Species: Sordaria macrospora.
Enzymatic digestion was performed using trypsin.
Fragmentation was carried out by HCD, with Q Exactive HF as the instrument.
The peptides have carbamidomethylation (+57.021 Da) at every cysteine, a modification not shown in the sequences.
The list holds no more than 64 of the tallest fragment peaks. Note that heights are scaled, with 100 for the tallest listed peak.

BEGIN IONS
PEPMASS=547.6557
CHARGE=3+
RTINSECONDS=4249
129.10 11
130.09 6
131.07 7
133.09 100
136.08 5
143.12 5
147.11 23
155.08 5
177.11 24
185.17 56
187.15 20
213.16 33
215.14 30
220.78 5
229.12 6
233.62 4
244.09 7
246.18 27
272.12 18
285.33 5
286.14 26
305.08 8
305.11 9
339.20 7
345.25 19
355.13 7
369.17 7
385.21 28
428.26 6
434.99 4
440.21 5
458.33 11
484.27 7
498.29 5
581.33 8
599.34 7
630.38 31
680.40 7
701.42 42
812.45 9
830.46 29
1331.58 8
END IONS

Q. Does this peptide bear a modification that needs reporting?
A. No reportable modification.

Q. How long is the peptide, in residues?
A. Its length is 16 residues.

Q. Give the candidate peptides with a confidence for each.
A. LVVDGITLEAGDLVVK
Reliability: near certain, 99%

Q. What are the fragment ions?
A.
- 185.17: a2
- 701.42: y7
- 213.16: b2
- 630.38: y6
- 215.14: int(IT)
- 830.46: y8
- 385.21: int(VDGI)
- 246.18: y2
- 286.14: int(DGI)
- 147.11: y1
- 187.15: int(IT-CO)
- 345.25: y3
- 272.12: int(VDG)
- 458.33: y4
- 129.10: y1-H2O
- 812.45: y8-H2O
- 599.34: y12-NH3 2+
- 484.27: b5
- 244.09: int(AGD)
- 680.40: b7-H2O
- 130.09: y1-NH3
- 229.12: int(DL)